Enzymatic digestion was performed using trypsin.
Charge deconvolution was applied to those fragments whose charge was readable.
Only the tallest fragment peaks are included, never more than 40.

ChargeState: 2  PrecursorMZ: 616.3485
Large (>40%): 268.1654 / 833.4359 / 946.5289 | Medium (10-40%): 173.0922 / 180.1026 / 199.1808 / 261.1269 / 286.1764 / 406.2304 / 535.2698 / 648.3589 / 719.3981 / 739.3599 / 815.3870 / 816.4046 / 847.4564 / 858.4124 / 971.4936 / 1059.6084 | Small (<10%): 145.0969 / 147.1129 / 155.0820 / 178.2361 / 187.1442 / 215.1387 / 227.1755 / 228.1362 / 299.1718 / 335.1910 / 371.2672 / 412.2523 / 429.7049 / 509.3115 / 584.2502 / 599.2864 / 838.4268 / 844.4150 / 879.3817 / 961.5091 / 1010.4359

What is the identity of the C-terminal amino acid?
Lysine (K)

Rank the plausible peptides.
ATLINAIEASTK (99%)

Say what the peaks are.
145.0969 is a2; 147.1129 is y1; 155.0820 is b2-H2O; 173.0922 is b2; 187.1442 is int. TL-CO; 199.1808 is int. LI-CO; 215.1387 is int. TL; 227.1755 is int. LI; 228.1362 is int. IN; 268.1654 is b3-H2O; 286.1764 is b3; 299.1718 is int. INA; 335.1910 is y3; 406.2304 is y4; 535.2698 is y5; 648.3589 is y6; 719.3981 is y7; 816.4046 is y8-NH3; 833.4359 is y8; 946.5289 is y9; 1059.6084 is y10

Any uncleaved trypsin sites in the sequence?
No missed cleavages.